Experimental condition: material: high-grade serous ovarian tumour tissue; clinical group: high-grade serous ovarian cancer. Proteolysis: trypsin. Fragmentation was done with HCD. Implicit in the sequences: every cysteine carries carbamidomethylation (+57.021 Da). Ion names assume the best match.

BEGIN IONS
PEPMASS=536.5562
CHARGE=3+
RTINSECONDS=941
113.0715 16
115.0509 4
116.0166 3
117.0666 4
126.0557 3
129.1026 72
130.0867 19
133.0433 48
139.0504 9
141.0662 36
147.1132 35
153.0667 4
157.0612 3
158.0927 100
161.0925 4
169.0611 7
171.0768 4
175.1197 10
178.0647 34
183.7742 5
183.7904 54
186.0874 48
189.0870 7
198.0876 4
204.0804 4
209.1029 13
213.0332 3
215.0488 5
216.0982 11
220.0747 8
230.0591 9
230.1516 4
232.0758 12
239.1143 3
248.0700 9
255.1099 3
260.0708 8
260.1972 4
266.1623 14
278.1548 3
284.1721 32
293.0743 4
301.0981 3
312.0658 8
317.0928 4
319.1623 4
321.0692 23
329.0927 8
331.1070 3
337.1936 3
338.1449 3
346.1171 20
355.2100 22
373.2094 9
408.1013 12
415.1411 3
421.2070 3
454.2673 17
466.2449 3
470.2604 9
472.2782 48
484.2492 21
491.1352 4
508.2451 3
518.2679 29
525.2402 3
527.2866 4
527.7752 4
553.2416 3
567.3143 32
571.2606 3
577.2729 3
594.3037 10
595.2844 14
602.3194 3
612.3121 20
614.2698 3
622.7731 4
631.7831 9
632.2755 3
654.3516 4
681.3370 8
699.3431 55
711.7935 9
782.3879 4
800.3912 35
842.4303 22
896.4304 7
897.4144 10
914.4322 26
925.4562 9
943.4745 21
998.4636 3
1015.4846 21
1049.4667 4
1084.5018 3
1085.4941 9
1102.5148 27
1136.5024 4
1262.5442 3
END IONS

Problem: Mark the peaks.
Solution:
129.1026	y1-H2O
130.0867	y1-NH3
133.0433	imm(C(cam))
147.1132	y1
158.0927	a2
161.0925	int ST-CO
169.0611	b2-NH3
171.0768	int ST-H2O
186.0874	b2
189.0870	int ST
198.0876	int TN-H2O
204.0804	int AC-CO
209.1029	int AH
216.0982	int TN
220.0747	int CS-CO
230.0591	int CS-H2O
232.0758	int AC
248.0700	int CS
266.1623	y2-H2O
284.1721	y2
293.0743	int CC-CO
321.0692	int CC
329.0927	b3-NH3
338.1449	int EAH
346.1171	b3
355.2100	y3
408.1013	int CCS
466.2449	y4-H2O
484.2492	y4
508.2451	y9++
594.3037	y5-H2O
595.2844	y5-NH3
612.3121	y5
622.7731	y11-H2O++
681.3370	y6-H2O
699.3431	y6
711.7935	y12++
782.3879	y7-H2O
800.3912	y7
896.4304	y8-H2O
897.4144	y8-NH3
914.4322	y8
998.4636	y9-NH3
1015.4846	y9
1084.5018	y10-H2O
1085.4941	y10-NH3
1102.5148	y10
1262.5442	y11

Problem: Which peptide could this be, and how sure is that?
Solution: NACCSTNTSQEAHK (0.99)

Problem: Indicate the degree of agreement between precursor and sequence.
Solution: The deviation from the calculated m/z of 536.5561 is +0.2 ppm.

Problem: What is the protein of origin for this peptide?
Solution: Folate receptor alpha (FOLR1, P15328), residues 63 to 76.